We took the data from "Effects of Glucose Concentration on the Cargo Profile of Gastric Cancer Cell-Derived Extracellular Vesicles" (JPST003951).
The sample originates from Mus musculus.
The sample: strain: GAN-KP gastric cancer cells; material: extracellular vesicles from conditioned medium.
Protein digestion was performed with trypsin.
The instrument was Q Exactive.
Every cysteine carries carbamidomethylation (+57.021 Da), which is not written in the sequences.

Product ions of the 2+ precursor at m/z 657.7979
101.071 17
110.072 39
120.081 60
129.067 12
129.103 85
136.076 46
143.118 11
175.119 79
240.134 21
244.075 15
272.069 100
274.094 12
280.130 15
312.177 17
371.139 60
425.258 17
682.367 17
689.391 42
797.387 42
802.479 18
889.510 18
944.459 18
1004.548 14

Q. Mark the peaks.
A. immonium Q at 101.071, immonium H at 110.072, immonium F at 120.081, y1 at 175.119, a2 at 244.075, b2 at 272.069, y2 at 312.177, b3 at 371.139, y3 at 425.258, y5 at 682.367, y6 at 797.387, y7 at 944.459

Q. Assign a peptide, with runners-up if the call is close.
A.
1. [Gln->pyro-Glu]-QCVFDQELHR | 99%

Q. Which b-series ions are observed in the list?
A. b2 and b3.

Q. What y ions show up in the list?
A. y1, y2, y3, y5, y6 and y7.

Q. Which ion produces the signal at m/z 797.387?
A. Ion: y6. m/z: 797.387. Corresponds to the last 6 residues (DQELHR), charge 1+.